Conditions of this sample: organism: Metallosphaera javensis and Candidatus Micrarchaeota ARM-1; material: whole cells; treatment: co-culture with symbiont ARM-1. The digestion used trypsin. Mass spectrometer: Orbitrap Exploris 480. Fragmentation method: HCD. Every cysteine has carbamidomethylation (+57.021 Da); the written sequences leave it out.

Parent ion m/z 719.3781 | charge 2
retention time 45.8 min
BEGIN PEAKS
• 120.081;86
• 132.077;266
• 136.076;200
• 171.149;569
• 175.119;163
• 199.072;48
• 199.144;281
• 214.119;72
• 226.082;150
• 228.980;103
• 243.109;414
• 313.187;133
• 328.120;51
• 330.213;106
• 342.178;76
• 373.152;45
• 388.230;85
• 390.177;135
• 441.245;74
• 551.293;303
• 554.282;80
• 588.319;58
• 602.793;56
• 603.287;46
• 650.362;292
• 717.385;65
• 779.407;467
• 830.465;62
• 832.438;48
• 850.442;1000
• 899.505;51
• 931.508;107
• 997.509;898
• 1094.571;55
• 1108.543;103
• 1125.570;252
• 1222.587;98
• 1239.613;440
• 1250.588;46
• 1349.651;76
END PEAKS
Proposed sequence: VVNQFAEVYNVR
Certainty: 0.99
Intensity explained: 83%
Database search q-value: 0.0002
Order not shown by the fragments: N10-V11
Annotation: y1 = 175.119; y3 = 388.230; y4 = 551.293; y5 = 650.362; y6 = 779.407; y7 = 850.442; y8 = 997.509; y9 = 1125.570; y10 = 1239.613; b2 = 199.144; b3 = 313.187; b4 = 441.245; b5 = 588.319; y7-H2O = 832.438; y9-NH3 = 1108.543; y9-H2O++ = 554.282; y10-NH3 = 1222.587; a2 = 171.149; int(VN) = 214.119; int(NQ) = 243.109; int(VNQ) = 342.178; int(NQF) = 390.177; immonium F = 120.081; immonium Y = 136.076